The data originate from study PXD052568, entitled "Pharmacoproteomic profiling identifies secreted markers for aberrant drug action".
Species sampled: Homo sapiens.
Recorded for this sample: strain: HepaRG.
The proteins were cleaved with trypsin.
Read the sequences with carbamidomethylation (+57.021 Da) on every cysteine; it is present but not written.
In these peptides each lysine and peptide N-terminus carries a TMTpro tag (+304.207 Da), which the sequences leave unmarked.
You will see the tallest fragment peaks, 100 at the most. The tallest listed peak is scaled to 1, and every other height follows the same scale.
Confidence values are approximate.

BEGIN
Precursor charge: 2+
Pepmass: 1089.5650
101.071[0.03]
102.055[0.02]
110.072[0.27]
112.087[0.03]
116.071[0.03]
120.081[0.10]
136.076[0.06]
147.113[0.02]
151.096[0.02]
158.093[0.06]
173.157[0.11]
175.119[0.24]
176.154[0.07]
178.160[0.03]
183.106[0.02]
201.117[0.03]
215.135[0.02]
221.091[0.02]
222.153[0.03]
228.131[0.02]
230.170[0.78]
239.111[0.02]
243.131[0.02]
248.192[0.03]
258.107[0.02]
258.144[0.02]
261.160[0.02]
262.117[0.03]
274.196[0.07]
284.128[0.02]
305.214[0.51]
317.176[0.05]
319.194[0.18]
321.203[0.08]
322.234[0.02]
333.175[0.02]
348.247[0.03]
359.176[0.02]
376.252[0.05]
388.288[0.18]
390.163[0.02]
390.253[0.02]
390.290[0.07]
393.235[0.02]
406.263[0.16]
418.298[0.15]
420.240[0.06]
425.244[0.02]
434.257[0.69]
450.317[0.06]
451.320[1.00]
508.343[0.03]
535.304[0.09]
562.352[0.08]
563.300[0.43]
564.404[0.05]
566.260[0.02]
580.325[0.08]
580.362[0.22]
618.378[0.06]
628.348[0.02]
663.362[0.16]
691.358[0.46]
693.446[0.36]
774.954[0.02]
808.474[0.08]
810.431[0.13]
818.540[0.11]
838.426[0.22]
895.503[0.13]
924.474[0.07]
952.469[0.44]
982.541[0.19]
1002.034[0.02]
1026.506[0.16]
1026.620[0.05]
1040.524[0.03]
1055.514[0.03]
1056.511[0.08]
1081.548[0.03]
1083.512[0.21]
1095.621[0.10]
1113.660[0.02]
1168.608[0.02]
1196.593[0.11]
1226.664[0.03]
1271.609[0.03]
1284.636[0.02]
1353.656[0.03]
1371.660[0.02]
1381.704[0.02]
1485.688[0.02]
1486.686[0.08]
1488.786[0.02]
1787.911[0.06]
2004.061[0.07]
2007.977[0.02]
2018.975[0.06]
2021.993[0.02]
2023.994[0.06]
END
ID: EEQFNMLSSDLEK - 0.99
Elemental formula: C82[13C]14H154N18[15N]4O32S
Calculated monoisotopic mass: 2177.1171 Da
Intensity explained: 58%
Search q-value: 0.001
From protein: CAP-Gly domain-containing linker protein 1 (CLIP1, P30622)
Protein positions: 885-897
Protein's organism: Homo sapiens
Identified fragments:
  101.07 imm Q
  102.06 imm E
  120.08 imm F
  258.11 internal-EQ
  262.12 internal-FN
  305.21 intact tag
  359.18 internal-NML
  406.26 a1
  434.26 b1
  451.32 y1
  535.30 a2
  562.35 y2-H2O
  563.30 b2
  580.36 y2
  663.36 a3
  691.36 b3
  693.45 y3
  808.47 y4
  810.43 a4
  838.43 b4
  895.50 y5
  924.47 a5
  952.47 b5
  982.54 y6
  1055.51 a6
  1083.51 b6
  1095.62 y7
  1196.59 b7
  1226.66 y8
  1485.69 b10